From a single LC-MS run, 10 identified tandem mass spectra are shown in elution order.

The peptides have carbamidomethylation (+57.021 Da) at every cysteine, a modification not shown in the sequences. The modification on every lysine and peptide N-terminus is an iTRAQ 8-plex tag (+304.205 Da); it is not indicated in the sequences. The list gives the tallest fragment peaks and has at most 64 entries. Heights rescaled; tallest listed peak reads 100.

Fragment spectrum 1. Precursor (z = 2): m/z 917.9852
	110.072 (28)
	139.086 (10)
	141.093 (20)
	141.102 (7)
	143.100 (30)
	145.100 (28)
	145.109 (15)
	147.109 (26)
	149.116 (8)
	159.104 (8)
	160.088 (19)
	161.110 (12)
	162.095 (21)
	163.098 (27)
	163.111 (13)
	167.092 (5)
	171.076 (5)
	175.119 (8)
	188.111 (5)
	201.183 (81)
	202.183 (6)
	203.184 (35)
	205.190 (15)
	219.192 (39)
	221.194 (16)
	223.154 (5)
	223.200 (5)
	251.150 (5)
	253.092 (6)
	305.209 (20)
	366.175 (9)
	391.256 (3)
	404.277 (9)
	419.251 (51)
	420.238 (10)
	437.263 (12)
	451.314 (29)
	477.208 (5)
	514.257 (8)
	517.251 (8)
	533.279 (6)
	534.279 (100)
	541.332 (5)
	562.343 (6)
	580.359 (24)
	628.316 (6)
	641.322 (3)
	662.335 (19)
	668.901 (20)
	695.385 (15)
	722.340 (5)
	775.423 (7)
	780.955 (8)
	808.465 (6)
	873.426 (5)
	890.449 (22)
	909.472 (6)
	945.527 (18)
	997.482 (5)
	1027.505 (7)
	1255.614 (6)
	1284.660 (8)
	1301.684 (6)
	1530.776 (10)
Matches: {"NN[Deamidated]QIDHIDEK": "95%"}
Mods: deamidation on N2; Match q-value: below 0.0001; Neutral mass: 1833.956 Da
Assignments: 451.314 = y1, 580.359 = y2, 695.385 = y3, 808.465 = y4, 945.527 = y5, 1301.684 = y8, 419.251 = b1, 534.279 = b2, 662.335 = b3, 775.423 = b4, 890.449 = b5, 1027.505 = b6, 514.257 = b6(2+), 1255.614 = b8, 628.316 = b8(2+), 562.343 = y2-H2O, 1284.660 = y8-NH3, 517.251 = b2-NH3, 873.426 = b5-NH3, 391.256 = a1, 909.472 = parent-NH3(2+), 366.175 = int(IDH), 110.072 = Imm-H, 305.209 = cleaved tag

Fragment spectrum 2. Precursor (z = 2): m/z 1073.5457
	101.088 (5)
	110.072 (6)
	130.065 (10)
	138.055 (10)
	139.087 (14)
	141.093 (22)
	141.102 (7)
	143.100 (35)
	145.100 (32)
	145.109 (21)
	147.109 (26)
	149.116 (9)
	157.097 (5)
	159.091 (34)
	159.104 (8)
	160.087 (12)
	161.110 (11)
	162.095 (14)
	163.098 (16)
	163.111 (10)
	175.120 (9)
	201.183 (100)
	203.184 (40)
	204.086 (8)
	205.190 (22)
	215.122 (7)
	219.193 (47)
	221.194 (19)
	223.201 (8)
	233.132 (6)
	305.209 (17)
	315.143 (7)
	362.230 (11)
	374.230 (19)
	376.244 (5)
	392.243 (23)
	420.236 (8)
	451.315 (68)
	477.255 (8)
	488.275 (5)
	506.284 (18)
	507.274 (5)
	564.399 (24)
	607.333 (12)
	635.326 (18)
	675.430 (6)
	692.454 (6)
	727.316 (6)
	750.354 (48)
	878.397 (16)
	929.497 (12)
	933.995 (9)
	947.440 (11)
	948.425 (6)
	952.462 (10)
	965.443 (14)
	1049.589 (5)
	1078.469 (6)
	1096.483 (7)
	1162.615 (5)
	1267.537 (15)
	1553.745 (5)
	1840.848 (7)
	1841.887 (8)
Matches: {"SNEDQSMGNWQIK at M+1": "99%"}
Mods: only the fixed ones; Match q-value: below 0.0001; Neutral mass: 2145.077 Da (M+1 peak)
Assignments: 451.315 = y1, 564.399 = y2, 692.454 = y3, 1049.589 = y6, 392.243 = b1, 506.284 = b2, 635.326 = b3, 750.354 = b4, 965.443 = b6, 1096.483 = b7, 1267.537 = b9, 675.430 = y3-NH3, 488.275 = b2-H2O, 947.440 = b6-H2O, 1078.469 = b7-H2O, 607.333 = a3, 159.091 = Imm-W, 305.209 = cleaved tag

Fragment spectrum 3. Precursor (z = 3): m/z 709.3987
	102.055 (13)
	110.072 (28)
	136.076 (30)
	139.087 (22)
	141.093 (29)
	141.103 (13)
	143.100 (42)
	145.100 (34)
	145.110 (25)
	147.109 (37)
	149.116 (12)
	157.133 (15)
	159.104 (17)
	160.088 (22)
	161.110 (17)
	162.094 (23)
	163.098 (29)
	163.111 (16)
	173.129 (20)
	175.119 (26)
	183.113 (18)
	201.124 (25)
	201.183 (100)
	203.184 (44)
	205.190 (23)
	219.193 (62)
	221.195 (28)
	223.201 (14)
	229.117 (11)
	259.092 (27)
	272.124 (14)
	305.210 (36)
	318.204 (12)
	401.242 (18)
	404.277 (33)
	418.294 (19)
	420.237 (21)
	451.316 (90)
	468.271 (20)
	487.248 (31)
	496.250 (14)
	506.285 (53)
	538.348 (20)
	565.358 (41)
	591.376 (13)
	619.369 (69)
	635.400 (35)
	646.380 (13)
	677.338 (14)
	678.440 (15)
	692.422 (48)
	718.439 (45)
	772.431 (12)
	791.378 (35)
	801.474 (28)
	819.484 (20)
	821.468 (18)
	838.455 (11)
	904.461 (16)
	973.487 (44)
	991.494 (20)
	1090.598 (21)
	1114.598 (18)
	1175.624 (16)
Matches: {"SNIVTVGDVEEINK at M+1": "99%"}
Mods: only the fixed ones; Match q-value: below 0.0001; Neutral mass: 2125.174 Da (M+1 peak)
Assignments: 451.316 = y1, 565.358 = y2, 678.440 = y3, 506.285 = b2, 619.369 = b3, 718.439 = b4, 819.484 = b5, 1090.598 = b8, 801.474 = b5-H2O, 591.376 = a3, 272.124 = int(VGD), 102.055 = Imm-E, 305.210 = cleaved tag

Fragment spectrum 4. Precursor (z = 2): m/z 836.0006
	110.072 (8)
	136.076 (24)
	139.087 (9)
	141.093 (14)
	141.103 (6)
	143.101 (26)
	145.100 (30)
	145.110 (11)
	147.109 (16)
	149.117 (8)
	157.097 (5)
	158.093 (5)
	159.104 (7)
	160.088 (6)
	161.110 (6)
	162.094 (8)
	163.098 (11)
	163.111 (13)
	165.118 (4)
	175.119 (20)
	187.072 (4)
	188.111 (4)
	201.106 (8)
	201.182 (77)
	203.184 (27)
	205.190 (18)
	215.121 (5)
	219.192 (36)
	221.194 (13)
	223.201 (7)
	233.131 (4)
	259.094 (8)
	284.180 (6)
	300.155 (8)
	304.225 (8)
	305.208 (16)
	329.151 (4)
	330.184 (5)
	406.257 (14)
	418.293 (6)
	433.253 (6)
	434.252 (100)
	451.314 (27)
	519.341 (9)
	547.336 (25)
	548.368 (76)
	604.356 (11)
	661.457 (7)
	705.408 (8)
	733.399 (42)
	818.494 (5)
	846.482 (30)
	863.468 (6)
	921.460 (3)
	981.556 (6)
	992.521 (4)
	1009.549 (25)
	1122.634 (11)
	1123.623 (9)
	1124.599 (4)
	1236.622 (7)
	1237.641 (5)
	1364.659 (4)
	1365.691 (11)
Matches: {"EIGELYLPK at M+1": "99%"}
Mods: only the fixed ones; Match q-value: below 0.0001; Neutral mass: 1669.987 Da (M+1 peak)
Assignments: 451.314 = y1, 548.368 = y2, 661.457 = y3, 434.252 = b1, 547.336 = b2, 604.356 = b3, 733.399 = b4, 846.482 = b5, 1009.549 = b6, 1122.634 = b7, 406.257 = a1, 519.341 = a2, 705.408 = a4, 981.556 = a6, 187.072 = int(GE), 300.155 = int(IGE), 136.076 = Imm-Y

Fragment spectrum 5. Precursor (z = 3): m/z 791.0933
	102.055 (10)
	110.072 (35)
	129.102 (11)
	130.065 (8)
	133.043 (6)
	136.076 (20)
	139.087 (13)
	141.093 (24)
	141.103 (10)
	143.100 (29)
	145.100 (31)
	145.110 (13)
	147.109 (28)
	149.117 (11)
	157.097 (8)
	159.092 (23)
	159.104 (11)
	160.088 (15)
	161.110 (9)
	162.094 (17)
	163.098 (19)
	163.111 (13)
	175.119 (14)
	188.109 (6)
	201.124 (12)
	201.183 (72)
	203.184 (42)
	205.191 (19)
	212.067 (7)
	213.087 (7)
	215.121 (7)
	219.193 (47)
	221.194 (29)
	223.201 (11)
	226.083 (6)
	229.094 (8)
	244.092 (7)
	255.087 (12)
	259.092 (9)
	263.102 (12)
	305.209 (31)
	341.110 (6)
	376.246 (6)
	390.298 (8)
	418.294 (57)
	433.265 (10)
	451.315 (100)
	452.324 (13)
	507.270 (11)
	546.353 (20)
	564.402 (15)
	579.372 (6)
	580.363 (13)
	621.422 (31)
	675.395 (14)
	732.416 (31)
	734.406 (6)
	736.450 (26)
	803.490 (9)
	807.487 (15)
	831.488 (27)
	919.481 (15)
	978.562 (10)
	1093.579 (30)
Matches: {"IQEGVFDINNEAN[Deamidated]GIK at M+1": "90%"}
Mods: deamidation on N13; Neutral mass: 2370.258 Da (M+1 peak)
Assignments: 451.315 = y1, 564.402 = y2, 621.422 = y3, 736.450 = y4, 807.487 = y5, 418.294 = b1, 546.353 = b2, 675.395 = b3, 732.416 = b4, 831.488 = b5, 978.562 = b6, 1093.579 = b7, 390.298 = a1, 803.490 = a5, 244.092 = int(AN[Deamidated]G), 102.055 = Imm-E, 305.209 = cleaved tag

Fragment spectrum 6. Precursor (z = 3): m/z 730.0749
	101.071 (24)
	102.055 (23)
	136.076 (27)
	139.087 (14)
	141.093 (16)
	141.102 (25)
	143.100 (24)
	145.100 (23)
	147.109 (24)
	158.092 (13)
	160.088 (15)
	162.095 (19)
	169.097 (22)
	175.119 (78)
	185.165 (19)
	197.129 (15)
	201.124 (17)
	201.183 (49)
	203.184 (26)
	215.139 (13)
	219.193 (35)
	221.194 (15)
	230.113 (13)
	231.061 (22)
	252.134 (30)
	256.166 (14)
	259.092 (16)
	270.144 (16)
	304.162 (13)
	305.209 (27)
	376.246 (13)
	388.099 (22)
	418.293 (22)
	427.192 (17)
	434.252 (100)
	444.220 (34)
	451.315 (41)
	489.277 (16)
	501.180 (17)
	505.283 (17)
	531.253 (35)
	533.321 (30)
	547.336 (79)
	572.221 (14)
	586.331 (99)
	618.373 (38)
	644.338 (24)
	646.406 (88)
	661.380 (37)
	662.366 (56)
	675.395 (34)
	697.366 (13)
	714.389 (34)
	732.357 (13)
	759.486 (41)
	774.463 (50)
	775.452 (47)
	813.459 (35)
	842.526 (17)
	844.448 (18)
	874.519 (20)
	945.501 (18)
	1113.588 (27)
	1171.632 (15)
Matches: {"EIVLTQSPGTLSLSPGER": "85%"}
Mods: only the fixed ones; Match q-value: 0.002; Neutral mass: 2187.203 Da
Assignments: 175.119 = y1, 304.162 = y2, 1113.588 = y11, 434.252 = b1, 547.336 = b2, 646.406 = b3, 759.486 = b4, 158.092 = y1-NH3, 842.526 = b5-H2O, 101.071 = Imm-Q, 102.055 = Imm-E, 305.209 = cleaved tag

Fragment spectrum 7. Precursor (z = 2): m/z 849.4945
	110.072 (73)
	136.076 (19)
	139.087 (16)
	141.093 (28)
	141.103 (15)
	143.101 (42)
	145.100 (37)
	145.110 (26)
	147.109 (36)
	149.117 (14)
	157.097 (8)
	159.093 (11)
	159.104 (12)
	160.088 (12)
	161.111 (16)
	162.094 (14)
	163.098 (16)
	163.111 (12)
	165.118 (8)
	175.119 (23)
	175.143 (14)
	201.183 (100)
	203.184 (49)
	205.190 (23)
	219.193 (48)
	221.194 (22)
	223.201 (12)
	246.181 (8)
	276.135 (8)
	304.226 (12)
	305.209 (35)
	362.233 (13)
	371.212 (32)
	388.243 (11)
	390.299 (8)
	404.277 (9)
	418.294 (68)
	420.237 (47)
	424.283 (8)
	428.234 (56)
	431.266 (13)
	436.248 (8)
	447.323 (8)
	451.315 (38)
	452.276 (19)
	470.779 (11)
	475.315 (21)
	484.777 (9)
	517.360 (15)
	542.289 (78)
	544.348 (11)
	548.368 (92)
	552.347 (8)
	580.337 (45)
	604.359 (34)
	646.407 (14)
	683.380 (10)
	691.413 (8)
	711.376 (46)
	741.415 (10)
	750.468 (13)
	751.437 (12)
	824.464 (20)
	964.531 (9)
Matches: {"FQMIPLDPK at M+1": "99%"}
Mods: only the fixed ones; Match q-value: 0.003; Neutral mass: 1696.974 Da (M+1 peak)
Assignments: 451.315 = y1, 548.368 = y2, 452.276 = b1, 580.337 = b2, 711.376 = b3, 824.464 = b4, 424.283 = a1, 552.347 = a2, 683.380 = a3, 305.209 = cleaved tag

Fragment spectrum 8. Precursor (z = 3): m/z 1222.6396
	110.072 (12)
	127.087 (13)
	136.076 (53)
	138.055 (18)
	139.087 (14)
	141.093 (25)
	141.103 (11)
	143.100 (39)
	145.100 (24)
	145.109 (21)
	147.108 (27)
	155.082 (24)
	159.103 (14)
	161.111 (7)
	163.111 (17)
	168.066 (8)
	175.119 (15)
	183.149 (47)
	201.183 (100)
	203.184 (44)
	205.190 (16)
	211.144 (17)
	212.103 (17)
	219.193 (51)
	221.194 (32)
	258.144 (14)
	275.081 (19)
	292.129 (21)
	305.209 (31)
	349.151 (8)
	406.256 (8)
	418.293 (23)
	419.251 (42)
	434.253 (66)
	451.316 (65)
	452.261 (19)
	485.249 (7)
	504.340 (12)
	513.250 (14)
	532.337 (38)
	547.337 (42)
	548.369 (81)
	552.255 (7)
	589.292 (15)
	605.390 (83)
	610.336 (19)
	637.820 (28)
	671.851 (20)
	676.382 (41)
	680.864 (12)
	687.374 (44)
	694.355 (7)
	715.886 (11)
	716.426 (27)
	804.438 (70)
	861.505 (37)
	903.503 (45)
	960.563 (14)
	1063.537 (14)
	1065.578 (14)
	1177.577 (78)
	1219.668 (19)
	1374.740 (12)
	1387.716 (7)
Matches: {"ELEQVCNPIISGLYQGAGGPGPGGFGAQGPK at M+2": "98%"}
Mods: only the fixed ones; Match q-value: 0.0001; Neutral mass: 3664.897 Da (M+2 peak)
Assignments: 451.316 = y1, 548.369 = y2, 605.390 = y3, 861.505 = y6, 1219.668 = y10, 610.336 = y10(2+), 687.374 = y12(2+), 715.886 = y13(2+), 434.253 = b1, 547.337 = b2, 676.382 = b3, 804.438 = b4, 903.503 = b5, 1063.537 = b6, 1177.577 = b7, 1387.716 = b9, 716.426 = y4-NH3, 406.256 = a1, 127.087 = int(GP-CO), 155.082 = int(GP), 183.149 = int(PI-CO), 211.144 = int(PI), 212.103 = int(NP), 258.144 = int(ISG), 275.081 = int(CN), 292.129 = int(YQ), 349.151 = int(YQG), 136.076 = Imm-Y, 305.209 = cleaved tag

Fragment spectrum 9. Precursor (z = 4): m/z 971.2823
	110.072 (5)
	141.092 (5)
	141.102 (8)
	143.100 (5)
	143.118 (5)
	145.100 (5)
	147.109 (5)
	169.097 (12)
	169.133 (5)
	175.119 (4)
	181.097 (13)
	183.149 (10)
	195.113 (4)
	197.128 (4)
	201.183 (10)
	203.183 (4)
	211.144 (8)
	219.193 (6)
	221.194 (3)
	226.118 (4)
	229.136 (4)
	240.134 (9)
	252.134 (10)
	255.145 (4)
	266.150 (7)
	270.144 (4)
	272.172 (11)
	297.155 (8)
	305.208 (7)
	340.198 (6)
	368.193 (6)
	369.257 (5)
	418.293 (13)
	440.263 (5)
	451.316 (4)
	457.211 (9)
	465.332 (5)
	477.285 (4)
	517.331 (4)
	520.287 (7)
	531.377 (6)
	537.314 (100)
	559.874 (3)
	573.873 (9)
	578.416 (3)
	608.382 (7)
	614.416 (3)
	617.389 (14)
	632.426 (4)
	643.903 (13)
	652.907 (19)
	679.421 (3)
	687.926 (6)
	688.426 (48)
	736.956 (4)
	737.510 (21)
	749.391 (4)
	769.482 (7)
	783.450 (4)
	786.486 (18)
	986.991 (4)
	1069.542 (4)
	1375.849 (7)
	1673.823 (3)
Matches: {"KPAAGLSAAPVPTAPAAGAPLMDFGNDFVPPAPR at M+2": "90%"}
Mods: only the fixed ones; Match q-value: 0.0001; Neutral mass: 3881.100 Da (M+2 peak)
Assignments: 175.119 = y1, 272.172 = y2, 440.263 = y4, 537.314 = y5, 783.450 = y7, 1069.542 = y10, 737.510 = b1, 369.257 = b1(2+), 517.331 = b5(2+), 573.873 = b6(2+), 617.389 = b7(2+), 652.907 = b8(2+), 1375.849 = b9, 688.426 = b9(2+), 736.956 = b10(2+), 786.486 = b11(2+), 255.145 = y2-NH3, 520.287 = y5-NH3, 608.382 = b7-H2O(2+), 643.903 = b8-H2O(2+), 679.421 = b9-H2O(2+), 141.102 = int(PA-CO), 169.097 = int(PA), 169.133 = int(PV-CO), 183.149 = int(PL-CO), 195.113 = int(PP), 197.128 = int(PV), 211.144 = int(PL), 226.118 = int(GAP), 240.134 = int(PAA), 252.134 = int(PTA-H2O), 266.150 = int(PPA), 270.144 = int(PTA), 297.155 = int(PAAG), 368.193 = int(PAAGA), 457.211 = int(PLMD)

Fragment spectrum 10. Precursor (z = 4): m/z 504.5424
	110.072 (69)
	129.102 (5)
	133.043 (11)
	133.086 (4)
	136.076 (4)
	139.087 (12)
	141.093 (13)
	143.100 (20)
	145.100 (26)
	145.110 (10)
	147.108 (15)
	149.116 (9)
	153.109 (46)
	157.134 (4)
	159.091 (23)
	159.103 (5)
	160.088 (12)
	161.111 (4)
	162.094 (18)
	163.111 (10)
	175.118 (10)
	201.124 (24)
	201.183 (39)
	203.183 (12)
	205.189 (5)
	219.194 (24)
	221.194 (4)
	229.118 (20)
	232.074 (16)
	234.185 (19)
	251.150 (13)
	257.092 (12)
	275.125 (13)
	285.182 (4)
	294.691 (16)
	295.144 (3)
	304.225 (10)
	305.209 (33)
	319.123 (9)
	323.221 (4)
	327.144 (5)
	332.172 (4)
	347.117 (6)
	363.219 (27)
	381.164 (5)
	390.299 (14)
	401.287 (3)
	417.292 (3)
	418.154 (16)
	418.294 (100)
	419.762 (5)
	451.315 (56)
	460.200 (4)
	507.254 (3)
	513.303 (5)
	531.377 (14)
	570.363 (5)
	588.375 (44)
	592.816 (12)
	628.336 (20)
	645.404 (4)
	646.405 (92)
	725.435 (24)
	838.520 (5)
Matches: {"LLDIACWIHHK at M+1": "99%"}
Mods: only the fixed ones; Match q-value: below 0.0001; Neutral mass: 2014.140 Da (M+1 peak)
Assignments: 451.315 = y1, 588.375 = y2, 294.691 = y2(2+), 725.435 = y3, 363.219 = y3(2+), 838.520 = y4, 419.762 = y4(2+), 592.816 = y6(2+), 628.336 = y7(2+), 418.294 = b1, 531.377 = b2, 646.405 = b3, 570.363 = y2-H2O, 390.299 = a1, 201.124 = int(LD-CO), 229.118 = int(LD), 232.074 = int(AC), 251.150 = int(IH), 275.125 = int(HH), 319.123 = int(CW-CO), 347.117 = int(CW), 418.154 = int(ACW), 460.200 = int(CWI), 110.072 = Imm-H, 133.043 = Imm-C(cam), 159.091 = Imm-W, 305.209 = cleaved tag

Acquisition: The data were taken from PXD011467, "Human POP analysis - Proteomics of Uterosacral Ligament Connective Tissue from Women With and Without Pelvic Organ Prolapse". In terms of species, the sample is from Homo sapiens. Recorded for this sample: material: uterosacral ligament connective tissue. Protein digestion was performed with trypsin. Acquired on Q Exactive.